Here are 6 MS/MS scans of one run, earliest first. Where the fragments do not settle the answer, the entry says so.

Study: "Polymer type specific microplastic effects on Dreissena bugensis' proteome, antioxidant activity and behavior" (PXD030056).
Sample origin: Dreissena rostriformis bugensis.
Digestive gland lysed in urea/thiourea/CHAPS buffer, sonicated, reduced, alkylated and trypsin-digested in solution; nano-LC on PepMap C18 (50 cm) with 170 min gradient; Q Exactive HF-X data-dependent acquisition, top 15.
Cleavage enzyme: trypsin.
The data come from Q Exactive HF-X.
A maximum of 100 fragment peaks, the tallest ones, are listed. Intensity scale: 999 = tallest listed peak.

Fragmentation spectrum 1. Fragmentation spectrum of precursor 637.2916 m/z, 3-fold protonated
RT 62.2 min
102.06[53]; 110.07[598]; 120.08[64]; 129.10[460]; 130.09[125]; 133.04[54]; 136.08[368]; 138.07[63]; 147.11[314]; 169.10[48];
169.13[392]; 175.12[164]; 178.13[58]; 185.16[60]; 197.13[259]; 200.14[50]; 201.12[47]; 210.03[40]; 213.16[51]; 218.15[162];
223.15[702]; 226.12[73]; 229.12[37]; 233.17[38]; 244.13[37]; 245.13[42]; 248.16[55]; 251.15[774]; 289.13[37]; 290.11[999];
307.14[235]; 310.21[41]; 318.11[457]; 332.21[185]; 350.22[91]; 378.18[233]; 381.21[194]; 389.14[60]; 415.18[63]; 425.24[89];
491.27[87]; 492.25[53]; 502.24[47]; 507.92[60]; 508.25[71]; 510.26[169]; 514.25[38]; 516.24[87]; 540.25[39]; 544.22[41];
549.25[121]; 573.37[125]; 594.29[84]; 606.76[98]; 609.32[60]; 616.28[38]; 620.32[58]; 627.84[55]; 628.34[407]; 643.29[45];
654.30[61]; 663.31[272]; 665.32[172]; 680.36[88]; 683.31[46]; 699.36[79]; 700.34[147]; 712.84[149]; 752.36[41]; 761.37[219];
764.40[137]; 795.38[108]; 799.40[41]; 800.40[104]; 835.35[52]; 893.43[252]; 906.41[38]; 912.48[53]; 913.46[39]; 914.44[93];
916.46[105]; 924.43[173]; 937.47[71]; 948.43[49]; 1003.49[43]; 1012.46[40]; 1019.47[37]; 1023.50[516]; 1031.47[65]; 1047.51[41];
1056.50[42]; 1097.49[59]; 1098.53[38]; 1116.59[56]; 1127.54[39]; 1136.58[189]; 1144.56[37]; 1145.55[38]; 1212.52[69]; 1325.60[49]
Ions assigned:
147.11 y(1)
307.14 y(2)
378.18 y(3)
491.27 y(4)
699.36 y(6)
800.40 y(7)
937.47 y(8)
1097.49 y(9)
549.25 y(9)²⁺
1212.52 y(10)
606.76 y(10)²⁺
1325.60 y(11)
663.31 y(11)²⁺
712.84 y(12)²⁺
761.37 y(13)²⁺
318.11 b(3)
389.14 b(4)
129.10 y(1)-H2O
130.09 y(1)-NH3
289.13 y(2)-H2O
540.25 y(9)-H2O²⁺
654.30 y(11)-H2O²⁺
752.36 y(13)-H2O²⁺
290.11 a(3)
310.21 int PVL
425.24 int PVLD
110.07 immonium H
133.04 immonium C(cam)
136.08 immonium Y
Peptide candidates:
* N(-nh3)GYAPVLDC(cam)HTAHIAC(cam)K, probability 70%
* something else, probability 30%

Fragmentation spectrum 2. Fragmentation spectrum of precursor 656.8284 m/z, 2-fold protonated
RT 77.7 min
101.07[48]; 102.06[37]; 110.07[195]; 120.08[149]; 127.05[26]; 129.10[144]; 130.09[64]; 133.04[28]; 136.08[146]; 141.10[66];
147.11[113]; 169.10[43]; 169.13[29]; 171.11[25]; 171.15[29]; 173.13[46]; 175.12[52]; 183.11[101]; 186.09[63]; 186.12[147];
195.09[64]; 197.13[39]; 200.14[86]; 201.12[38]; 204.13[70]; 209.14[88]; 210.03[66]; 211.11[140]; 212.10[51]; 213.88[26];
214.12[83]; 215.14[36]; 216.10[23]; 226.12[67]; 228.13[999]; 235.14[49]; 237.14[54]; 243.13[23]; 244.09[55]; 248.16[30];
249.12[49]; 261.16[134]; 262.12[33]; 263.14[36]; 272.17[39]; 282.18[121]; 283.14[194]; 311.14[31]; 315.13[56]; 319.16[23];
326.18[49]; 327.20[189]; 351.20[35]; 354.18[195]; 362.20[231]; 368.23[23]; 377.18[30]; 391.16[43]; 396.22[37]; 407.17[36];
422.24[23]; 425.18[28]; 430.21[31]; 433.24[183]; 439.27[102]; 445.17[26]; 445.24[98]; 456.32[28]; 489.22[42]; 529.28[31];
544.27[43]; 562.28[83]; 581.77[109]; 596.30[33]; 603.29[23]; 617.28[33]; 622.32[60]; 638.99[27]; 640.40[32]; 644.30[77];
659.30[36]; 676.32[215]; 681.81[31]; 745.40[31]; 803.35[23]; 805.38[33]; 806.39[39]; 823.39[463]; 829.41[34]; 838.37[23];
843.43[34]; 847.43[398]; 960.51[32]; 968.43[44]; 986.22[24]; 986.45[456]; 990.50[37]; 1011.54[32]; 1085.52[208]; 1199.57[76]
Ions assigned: none
Peptide candidates: no reliable match

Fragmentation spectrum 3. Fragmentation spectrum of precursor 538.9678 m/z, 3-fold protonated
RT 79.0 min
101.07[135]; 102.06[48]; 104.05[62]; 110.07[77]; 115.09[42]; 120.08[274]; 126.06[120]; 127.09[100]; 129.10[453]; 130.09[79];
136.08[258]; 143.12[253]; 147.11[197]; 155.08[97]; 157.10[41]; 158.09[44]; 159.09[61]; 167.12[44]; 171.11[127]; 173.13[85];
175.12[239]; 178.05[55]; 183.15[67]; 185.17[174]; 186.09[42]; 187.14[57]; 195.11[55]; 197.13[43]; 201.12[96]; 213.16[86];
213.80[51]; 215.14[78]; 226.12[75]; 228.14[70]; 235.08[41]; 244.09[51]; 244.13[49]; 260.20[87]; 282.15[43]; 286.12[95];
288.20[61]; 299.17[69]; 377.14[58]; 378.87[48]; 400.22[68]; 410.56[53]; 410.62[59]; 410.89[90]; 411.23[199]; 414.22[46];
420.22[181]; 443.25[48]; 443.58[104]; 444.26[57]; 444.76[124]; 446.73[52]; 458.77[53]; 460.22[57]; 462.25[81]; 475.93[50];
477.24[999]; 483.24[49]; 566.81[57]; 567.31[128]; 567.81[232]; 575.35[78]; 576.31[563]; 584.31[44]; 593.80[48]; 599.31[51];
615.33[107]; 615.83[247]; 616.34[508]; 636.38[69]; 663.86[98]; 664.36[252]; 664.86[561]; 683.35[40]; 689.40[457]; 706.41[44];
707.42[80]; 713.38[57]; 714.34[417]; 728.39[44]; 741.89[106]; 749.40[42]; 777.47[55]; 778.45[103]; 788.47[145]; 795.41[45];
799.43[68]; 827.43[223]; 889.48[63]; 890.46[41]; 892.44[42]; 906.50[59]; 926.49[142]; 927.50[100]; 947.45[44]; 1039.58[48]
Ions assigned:
175.12 y(1)
420.22 y(4)
477.24 y(5)
576.31 y(6)
689.40 y(7)
788.47 y(8)
244.13 b(2)
599.31 b(6)
714.34 b(7)
827.43 b(8)
414.22 b(8)²⁺
926.49 b(9)
1039.58 b(10)
158.09 y(1)-NH3
460.22 y(5)-NH3
226.12 b(2)-H2O
228.14 int AGV
101.07 immonium Q
Peptide candidates:
* DKAGVQDIVLVGGSTR, probability 99%
Mods: none; Protein: Heat shock protein 70 (DPMN_076441, A0A9D3YM93); Peptide ends: one end was not made by the enzyme

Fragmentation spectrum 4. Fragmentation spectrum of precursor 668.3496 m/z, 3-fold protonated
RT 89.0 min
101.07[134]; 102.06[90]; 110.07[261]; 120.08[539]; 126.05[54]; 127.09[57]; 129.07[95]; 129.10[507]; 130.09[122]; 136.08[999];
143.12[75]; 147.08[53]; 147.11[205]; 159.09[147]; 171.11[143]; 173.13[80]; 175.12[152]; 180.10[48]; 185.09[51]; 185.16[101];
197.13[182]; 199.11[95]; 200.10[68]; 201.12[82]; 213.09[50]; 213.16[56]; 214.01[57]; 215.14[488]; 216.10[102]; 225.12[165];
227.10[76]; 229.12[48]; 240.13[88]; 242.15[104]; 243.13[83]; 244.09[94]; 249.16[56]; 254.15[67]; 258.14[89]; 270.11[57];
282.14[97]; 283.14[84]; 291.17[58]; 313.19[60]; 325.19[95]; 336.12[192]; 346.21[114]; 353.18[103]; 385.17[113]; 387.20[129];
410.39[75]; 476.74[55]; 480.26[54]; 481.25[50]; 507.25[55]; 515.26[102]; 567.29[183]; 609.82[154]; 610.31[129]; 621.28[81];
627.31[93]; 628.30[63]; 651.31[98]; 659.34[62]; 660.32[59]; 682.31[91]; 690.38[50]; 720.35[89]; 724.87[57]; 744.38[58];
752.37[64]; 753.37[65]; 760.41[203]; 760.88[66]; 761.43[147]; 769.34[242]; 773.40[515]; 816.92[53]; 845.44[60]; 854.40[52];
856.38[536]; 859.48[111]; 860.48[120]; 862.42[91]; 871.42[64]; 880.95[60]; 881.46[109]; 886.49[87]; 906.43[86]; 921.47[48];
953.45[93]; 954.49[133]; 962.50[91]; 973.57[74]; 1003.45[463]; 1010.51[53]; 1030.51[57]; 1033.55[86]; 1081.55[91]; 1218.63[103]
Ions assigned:
147.11 y(1)
346.21 y(3)
1010.51 y(9)
1081.55 y(10)
1218.63 y(11)
609.82 y(11)²⁺
659.34 y(12)²⁺
724.87 y(13)²⁺
816.92 y(15)²⁺
880.95 y(17)²⁺
243.13 b(2)
129.10 y(1)-H2O
130.09 y(1)-NH3
258.14 y(2)-NH3
225.12 b(2)-H2O
282.14 b(3)-H2O
353.18 b(4)-H2O
102.06 a(1)
215.14 a(2)
101.07 immonium Q
110.07 immonium H
881.46 y(17)²⁺ iso1
Peptide candidates:
* ELGALAMVHAEN(deam)GHLIAQK, probability 85%
* something else, probability 15%
Mods: deamidation on N12; Protein: dihydropyrimidinase (DPMN_006551, A0A9D4MVN4)

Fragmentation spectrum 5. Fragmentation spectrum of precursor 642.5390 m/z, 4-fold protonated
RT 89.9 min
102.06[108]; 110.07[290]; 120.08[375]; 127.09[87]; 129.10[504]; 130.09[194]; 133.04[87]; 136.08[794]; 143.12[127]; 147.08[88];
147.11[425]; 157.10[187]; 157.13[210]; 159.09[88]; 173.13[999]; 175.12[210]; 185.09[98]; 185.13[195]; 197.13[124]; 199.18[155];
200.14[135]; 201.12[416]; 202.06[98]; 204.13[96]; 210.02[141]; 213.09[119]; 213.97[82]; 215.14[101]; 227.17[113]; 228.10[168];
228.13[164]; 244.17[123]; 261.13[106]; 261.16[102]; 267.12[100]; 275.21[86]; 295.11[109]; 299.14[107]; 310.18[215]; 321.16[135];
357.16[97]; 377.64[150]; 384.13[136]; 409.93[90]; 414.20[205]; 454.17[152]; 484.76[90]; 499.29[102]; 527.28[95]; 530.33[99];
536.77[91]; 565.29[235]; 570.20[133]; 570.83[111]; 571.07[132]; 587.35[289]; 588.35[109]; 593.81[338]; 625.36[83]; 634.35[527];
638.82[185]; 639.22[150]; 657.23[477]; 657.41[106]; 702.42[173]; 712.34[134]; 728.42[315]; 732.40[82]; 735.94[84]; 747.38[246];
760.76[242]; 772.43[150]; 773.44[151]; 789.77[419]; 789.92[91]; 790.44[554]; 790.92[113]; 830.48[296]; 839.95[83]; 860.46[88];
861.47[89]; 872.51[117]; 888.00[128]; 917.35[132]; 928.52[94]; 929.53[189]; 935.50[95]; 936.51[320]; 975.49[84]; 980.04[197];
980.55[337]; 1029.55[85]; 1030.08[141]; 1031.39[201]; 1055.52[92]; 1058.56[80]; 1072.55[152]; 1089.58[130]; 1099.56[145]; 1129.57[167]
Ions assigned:
147.11 y(1)
275.21 y(2)
530.33 y(5)
587.35 y(6)
747.38 y(7)
860.46 y(8)
975.49 y(9)
1072.55 y(10)
536.77 y(10)²⁺
1129.57 y(11)
565.29 y(11)²⁺
638.82 y(12)²⁺
129.10 y(1)-H2O
130.09 y(1)-NH3
1055.52 y(10)-NH3
102.06 a(1)
110.07 immonium H
120.08 immonium F
133.04 immonium C(cam)
136.08 immonium Y
861.47 y(8) iso1
Peptide candidates:
* EMHGESPYN(deam)IMFGPDIC(cam)GPGTKK with an M+1 precursor, probability 85%
* EMHGESPYNIMFGPDIC(cam)GPGTKK with an M+2 precursor, probability 5%
Mods: deamidation on N9 and carbamidomethylation on C17; Protein: Calreticulin (DPMN_030533, A0A9D4RI67)

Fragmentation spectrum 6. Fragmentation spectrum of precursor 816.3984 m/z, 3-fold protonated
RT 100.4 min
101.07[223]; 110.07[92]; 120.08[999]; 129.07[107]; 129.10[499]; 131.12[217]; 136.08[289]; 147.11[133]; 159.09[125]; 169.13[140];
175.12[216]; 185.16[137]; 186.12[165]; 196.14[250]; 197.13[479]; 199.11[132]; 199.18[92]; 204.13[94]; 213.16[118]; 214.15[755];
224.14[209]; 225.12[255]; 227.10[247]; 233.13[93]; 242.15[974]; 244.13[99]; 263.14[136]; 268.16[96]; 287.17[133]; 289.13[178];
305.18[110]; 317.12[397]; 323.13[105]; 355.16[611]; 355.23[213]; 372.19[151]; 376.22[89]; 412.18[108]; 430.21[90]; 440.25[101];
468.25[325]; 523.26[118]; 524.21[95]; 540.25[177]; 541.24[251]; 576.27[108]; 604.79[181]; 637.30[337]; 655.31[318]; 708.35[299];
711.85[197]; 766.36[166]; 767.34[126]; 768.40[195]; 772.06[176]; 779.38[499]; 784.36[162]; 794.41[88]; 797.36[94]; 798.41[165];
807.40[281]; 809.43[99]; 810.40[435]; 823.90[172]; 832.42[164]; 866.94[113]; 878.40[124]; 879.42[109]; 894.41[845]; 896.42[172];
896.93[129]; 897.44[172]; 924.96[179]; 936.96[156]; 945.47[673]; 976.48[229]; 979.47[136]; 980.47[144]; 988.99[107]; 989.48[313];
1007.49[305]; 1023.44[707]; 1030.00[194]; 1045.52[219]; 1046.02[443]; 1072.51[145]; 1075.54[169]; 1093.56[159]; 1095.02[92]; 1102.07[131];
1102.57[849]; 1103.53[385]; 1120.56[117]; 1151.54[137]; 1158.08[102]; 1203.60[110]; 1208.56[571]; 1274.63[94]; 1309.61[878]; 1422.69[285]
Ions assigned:
175.12 y(1)
523.26 y(4)
637.30 y(5)
708.35 y(6)
779.38 y(7)
894.41 y(8)
1023.44 y(9)
1151.54 y(10)
576.27 y(10)²⁺
1208.56 y(11)
604.79 y(11)²⁺
1309.61 y(12)
1422.69 y(13)
711.85 y(13)²⁺
768.40 y(14)²⁺
832.42 y(15)²⁺
896.93 y(16)²⁺
945.47 y(17)²⁺
1103.53 y(19)²⁺
242.15 b(2)
655.31 b(5)
784.36 b(6)
823.90 y(15)-NH3²⁺
936.96 y(17)-NH3²⁺
1095.02 y(19)-NH3²⁺
224.14 b(2)-H2O
225.12 b(2)-NH3
540.25 b(4)-H2O
541.24 b(4)-NH3
766.36 b(6)-H2O
767.34 b(6)-NH3
1007.49 b(8)-H2O
1120.56 b(9)-H2O
897.44 b(16)-NH3²⁺
101.07 a(1)
214.15 a(2)
810.40 precursor-H2O³⁺
186.12 int GK
199.11 int PE-CO
227.10 int PE
287.17 int TGK
289.13 int YH(ox)-CO
317.12 int YH(ox)
355.16 int PEQ
355.23 int QLI
430.21 int LYH(ox)
468.25 int PEQL
110.07 immonium H
136.08 immonium Y
Peptide candidates:
* QLYH(ox)PEQLITGKEDAANNYAR, probability 75%
* something else, probability 25%